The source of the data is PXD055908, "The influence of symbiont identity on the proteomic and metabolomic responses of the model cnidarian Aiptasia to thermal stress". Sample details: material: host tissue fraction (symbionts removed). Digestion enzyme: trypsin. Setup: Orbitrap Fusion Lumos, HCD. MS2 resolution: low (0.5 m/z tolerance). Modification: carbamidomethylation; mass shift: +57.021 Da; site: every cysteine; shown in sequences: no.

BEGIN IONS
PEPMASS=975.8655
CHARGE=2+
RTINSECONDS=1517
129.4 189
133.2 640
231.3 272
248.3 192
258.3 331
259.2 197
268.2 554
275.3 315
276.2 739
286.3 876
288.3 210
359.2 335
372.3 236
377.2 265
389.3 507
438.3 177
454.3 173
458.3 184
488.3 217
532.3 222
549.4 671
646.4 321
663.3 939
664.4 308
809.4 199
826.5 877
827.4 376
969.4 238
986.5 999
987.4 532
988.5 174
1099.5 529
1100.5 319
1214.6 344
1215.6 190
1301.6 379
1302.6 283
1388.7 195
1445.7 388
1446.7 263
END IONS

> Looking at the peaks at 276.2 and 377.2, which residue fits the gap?
The step is 101.0; threonine (T) has residue mass 101.0 and matches it.

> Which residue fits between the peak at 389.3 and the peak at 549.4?
The spacing of 160.1 matches cysteine (C) with carbamidomethylation, whose residue mass is 160.0.

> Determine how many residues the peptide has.
16 amino acid residues.

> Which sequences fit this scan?
DCTEGSSDLCYNCNQK (confidence 0.99)

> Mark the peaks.
m/z 248.3: a(2)
m/z 258.3: y(2)-NH3 or b(2)-H2O
m/z 275.3: y(2)
m/z 276.2: b(2)
m/z 359.2: b(3)-H2O
m/z 372.3: y(3)-NH3
m/z 377.2: b(3)
m/z 389.3: y(3)
m/z 488.3: b(4)-H2O
m/z 532.3: y(4)-NH3
m/z 549.4: y(4)
m/z 646.4: y(5)-NH3
m/z 663.3: y(5)
m/z 664.4: y(5) 13C
m/z 809.4: y(6)-NH3
m/z 826.5: y(6)
m/z 827.4: y(6) 13C
m/z 969.4: y(7)-NH3
m/z 986.5: y(7)
m/z 987.4: y(7) 13C
m/z 1099.5: y(8)
m/z 1100.5: y(8) 13C
m/z 1214.6: y(9)
m/z 1215.6: y(9) 13C
m/z 1301.6: y(10)
m/z 1302.6: y(10) 13C
m/z 1388.7: y(11)
m/z 1445.7: y(12)
m/z 1446.7: y(12) 13C